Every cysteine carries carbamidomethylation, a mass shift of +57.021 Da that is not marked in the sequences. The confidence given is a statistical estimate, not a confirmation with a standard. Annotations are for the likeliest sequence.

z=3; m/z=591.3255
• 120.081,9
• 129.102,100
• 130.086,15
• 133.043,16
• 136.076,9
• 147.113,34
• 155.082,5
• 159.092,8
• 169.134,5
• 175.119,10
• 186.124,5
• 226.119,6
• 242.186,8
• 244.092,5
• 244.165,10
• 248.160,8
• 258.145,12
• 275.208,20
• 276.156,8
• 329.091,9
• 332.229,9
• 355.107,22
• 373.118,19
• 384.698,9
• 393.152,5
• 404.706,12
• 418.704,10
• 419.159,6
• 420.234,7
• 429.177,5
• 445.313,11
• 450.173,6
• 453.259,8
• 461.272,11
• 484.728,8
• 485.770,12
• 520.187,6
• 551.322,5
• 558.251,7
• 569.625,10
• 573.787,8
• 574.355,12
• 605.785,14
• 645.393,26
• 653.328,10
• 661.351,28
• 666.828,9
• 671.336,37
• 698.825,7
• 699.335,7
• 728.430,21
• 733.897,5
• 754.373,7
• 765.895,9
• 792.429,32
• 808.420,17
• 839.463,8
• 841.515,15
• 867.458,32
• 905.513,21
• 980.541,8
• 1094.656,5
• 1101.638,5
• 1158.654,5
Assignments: y1 +K (147.113), y2 +K (275.208), y4 +AV (445.313), y5 +E (574.355), y6 +A (645.393), y7 +M[Oxidation] (792.429), y8 +L (905.513), y8 2+ (453.259), y10 +PV (1101.638), y10 2+ (551.322), y11 +G (1158.654), y15 2+ (765.895), b2 +LK (242.186), b7 (671.336), b8 2+ +P (384.698), b9 +V (867.458), b10 +L (980.541), y1-H2O (129.102), y1-NH3 (130.086), y7-CH4SO (728.430), y8-CH4SO (841.515), y11-CH4SO (1094.656), y15-CH4SO 2+ (733.897), b7-H2O (653.328), a9 (839.463), int GGE (244.092), int M[Oxidation]AEA (419.159)
Matches:
1) LKGGEEGPVLM[Oxidation]AEAVKK (99%)
Chemical formula: C77H134N20O25S; Theoretical neutral mass: 1770.9550 Da; Cleavages seen: 11 of 16; From protein: Unconventional myosin-Ia (MYO1A, Q9UBC5); Location: 885-901; Species: Homo sapiens; Precursor neutral mass: 1770.955 Da; Residues the ladder does not order: L1-K2, G3-E6, A14-V15

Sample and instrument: The material is from Homo sapiens. Experimental condition: clinical group: histologically normal; time: fetal; material: gut; extract: basic reversed-phase peptide fractionation; method: basic reversed-phase fractionation, LTQ Orbitrap Elite; fraction: 04. The peptides come from proteins digested with trypsin. The method of fragmentation was HCD.